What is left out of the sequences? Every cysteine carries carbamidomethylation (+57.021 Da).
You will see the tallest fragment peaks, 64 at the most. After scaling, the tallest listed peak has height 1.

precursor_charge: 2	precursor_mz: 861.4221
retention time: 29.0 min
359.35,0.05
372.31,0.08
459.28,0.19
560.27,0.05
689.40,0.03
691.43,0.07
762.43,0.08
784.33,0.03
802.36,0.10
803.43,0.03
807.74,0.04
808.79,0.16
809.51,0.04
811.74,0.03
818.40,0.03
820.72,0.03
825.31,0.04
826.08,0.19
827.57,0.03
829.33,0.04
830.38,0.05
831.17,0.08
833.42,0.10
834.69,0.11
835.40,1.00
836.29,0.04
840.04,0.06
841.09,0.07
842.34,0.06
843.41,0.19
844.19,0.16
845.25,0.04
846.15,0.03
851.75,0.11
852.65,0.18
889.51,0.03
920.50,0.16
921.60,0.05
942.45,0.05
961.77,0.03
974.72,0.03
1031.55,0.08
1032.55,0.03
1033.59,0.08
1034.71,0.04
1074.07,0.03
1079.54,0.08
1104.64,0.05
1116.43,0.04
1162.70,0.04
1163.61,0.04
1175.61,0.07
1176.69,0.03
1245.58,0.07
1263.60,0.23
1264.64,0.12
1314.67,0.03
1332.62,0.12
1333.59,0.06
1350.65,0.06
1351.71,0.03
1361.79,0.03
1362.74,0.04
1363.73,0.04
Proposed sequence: SSDSAVAALSAAMTSPQK 99%
PTMs: none
Monoisotopic mass: 1720.8302 Da
Intensity explained: 43%
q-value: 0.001
Neutral mass: 1720.830 Da
Order taken from the database: S1-V6, P16-K18
Fragment assignments:
- 372.31: y3 +PQK
- 459.28: y4 +S
- 560.27: y5 +T
- 691.43: y6 +M
- 762.43: y7 +A
- 833.42: y8 +A
- 920.50: y9 +S
- 1033.59: y10 +L
- 1104.64: y11 +A
- 1175.61: y12 +A
- 689.40: b8
- 802.36: b9 +L
- 889.51: b10 +S
- 1031.55: b12 +AA
- 1162.70: b13 +M
- 1263.60: b14 +T
- 1350.65: b15 +S
- 784.33: b9-H2O
- 942.45: b11-H2O
- 1245.58: b14-H2O
- 1332.62: b15-H2O
- 852.65: prec-H2O²⁺
- 803.43: b9 isotope
- 921.60: y9 isotope
- 1032.55: b12 isotope
- 1034.71: y10 isotope
- 1176.69: y12 isotope
- 1264.64: b14 isotope
- 1333.59: b15-H2O isotope
- 1351.71: b15 isotope

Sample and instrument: This sample is of Leishmania infantum origin. The sample: material: promastigote cells; genotype: parental Cas9 T7 (untagged control); treatment: anti-myc pull-down, no bait (control); extract: anti-myc immunoprecipitate, on-bead tryptic digest. The proteins underwent trypsin digestion. Mass spectrometer LTQ Orbitrap Velos, fragmentation CID. Fragment m/z values are accurate only to about 0.5.